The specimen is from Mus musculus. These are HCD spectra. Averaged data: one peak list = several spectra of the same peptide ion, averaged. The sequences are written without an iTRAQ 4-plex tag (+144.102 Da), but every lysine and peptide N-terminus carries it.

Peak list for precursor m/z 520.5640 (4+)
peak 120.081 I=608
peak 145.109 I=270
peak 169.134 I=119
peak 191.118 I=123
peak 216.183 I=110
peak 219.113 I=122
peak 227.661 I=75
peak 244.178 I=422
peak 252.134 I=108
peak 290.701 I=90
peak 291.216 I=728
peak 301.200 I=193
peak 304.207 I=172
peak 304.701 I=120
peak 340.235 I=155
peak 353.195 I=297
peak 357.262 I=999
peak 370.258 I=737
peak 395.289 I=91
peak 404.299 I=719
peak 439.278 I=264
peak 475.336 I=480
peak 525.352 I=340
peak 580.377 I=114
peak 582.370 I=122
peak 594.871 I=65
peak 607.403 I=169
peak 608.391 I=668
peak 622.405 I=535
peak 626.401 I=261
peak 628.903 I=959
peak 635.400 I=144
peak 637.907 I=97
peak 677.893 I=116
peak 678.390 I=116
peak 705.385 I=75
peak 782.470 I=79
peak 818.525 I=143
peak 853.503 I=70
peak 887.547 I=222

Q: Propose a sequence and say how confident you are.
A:
- VIPATVPKS[+79.9663]PVFALK - 99%

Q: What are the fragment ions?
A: Imm-F at 120.081, tag ion at 145.109, internal-FA-CO at 191.118, a1 at 216.183, internal-FA at 219.113, b1 at 244.178, y1 at 291.216, b2 at 357.262, internal-PK at 370.258, y2 at 404.299, y3 at 475.336, b4 at 525.352, y8-H3PO4++ at 580.377, b9-H3PO4++ at 582.370, b5-H2O at 608.391, y4 at 622.405, b5 at 626.401, y9-H3PO4++ at 628.903, y9++ at 677.893, y9++ isotope at 678.390, y6 at 818.525, y7-H3PO4 at 887.547

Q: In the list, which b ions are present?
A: b1, b2, b4 and b5.

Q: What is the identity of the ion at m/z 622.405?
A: Assignment for m/z 622.405: y4, i.e. the last 4 residues (FALK), charge 1+.

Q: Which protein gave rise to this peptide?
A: Targeting protein for Xklp2 (Tpx2, A2APB8), residues 478 to 492.